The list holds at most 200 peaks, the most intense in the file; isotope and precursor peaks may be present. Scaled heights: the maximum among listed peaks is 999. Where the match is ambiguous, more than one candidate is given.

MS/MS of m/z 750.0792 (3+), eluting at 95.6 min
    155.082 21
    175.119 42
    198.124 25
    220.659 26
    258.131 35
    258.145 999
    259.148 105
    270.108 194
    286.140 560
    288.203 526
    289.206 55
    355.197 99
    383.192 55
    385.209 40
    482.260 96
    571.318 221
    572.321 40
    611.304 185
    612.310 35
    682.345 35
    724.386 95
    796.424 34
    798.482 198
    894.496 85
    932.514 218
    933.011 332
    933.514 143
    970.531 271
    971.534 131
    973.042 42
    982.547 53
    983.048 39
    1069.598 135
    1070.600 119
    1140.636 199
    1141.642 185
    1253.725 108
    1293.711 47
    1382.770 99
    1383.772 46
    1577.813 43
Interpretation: [+57.0215]-DIVPGDIVEIAVGDKVPADIR [65%] or D[+57.0215]IVPGDIVEIAVGDKVPADIR [5%] or none of these [30%]
Neutral mass: 2247.216 Da
Fragment ions under the best match: {"175.119": "y1", "288.203": "y2", "571.318": "y5", "798.482": "y7", "970.531": "y9", "1069.598": "y10", "1140.636": "y11", "1253.725": "y12", "1382.770": "y13", "932.514": "y18^2+", "286.140": "b2", "385.209": "b3", "482.260": "b4", "973.042": "y19-18^2+", "258.145": "a2", "155.082": "internal PG", "270.108": "internal PGD", "383.192": "internal PGDI", "611.304": "internal PGDIVE", "259.148": "a2 isotope", "289.206": "y2 isotope", "572.321": "y5 isotope", "612.310": "internal PGDIVE isotope", "933.011": "y18^2+ isotope", "933.514": "y18^2+ 2nd isotope", "971.534": "y9 isotope", "1070.600": "y10 isotope", "1141.642": "y11 isotope", "1383.772": "y13 isotope"}

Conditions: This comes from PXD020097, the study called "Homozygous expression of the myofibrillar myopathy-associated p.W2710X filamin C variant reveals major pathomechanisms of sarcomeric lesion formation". The sample was taken from Mus musculus. Recorded for this sample: material: soleus muscle fiber sarcoplasm, laser-microdissected; extract: tryptic digest. Protein cleavage by trypsin. Acquisition was done on Q Exactive.